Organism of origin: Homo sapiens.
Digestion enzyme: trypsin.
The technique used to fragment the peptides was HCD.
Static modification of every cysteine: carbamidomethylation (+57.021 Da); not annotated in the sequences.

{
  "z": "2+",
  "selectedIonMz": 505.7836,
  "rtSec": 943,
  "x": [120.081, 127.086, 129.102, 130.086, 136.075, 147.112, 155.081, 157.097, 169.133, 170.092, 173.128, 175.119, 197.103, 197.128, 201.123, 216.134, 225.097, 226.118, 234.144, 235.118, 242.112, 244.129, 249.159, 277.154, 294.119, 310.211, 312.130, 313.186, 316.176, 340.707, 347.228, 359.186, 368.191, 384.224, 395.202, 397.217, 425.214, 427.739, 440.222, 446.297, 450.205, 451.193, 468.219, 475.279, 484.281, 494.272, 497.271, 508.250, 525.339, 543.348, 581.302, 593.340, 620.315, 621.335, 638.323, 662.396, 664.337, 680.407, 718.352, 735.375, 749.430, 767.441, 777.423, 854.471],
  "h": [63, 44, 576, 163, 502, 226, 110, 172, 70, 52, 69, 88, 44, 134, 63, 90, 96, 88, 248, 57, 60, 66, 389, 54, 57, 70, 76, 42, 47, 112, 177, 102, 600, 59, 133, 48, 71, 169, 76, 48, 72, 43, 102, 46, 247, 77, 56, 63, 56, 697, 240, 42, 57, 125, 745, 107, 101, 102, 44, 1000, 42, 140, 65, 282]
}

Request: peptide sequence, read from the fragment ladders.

Since the precursor at m/z 505.7836 has charge 2+, its neutral mass is 1009.553 Da.

y series, C-terminal residue first, counted from water plus a proton (19.018):
y1 147.112: +128.094 = K
y2 234.144: +87.032 = S
y3 347.228: +113.084 = L/I
y4 446.297: +99.069 = V
y5 543.348: +97.051 = P
y6 680.407: +137.059 = H
y7 767.441: +87.034 = S
y8 854.471: +87.030 = S
Going from the last y ion to the whole peptide (MH+): 156.09 = a gap that could be R, or G + V

Starting from a proton (1.007), the b series reads from the N-terminus:
b(n) 157.097: +156.090 = a gap that could be R, or G + V
b(n) 244.129: +87.032 = S
b(n) 468.219: +224.090 = a gap that could be H + S
b(n) 664.337: +196.118 = a gap that could be P + V
b(n) 777.423: +113.086 = L/I
Gap from the last b ion to MH+ - H2O: 215.13 = a gap that could be K + S

These steps get as far as (156.090 Da)SSHPVLSK, leaving the gaps open. Read L as L or I.

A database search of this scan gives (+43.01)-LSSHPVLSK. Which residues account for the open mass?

156.090 Da is (+43.01)-L, whose residues add up to 156.090.
The whole peptide comes to 1009.556 Da, against 1009.553 measured.

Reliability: secure, 99%
Assignments: 543.348 (y5), 129.102 (a1), 854.471 (y8), 234.144 (y2), 147.112 (y1), 347.228 (y3), 157.097 (b1), 427.739 (y8^2+), 130.086 (y1-17), 767.441 (y7), 197.128 (internal PV), 340.707 (y6^2+), 662.396 (y6-18), 468.219 (b4), 680.407 (y6), 664.337 (b6), 225.097 (internal SH), 216.134 (a2), 226.118 (b2-18), 440.222 (a4), 312.130 (internal SSH), 450.205 (b4-18), 169.133 (internal PV-28), 310.211 (internal PVL), 173.128 (internal LS-28), 244.129 (b2), 777.423 (b7), 201.123 (internal LS), 384.224 (y7^2+), 235.118 (internal HP), 294.119 (internal SSH-18), 525.339 (y5-18), 497.271 (precursor-17^2+), 446.297 (y4), 197.103 (internal SH-28), 749.430 (y7-18)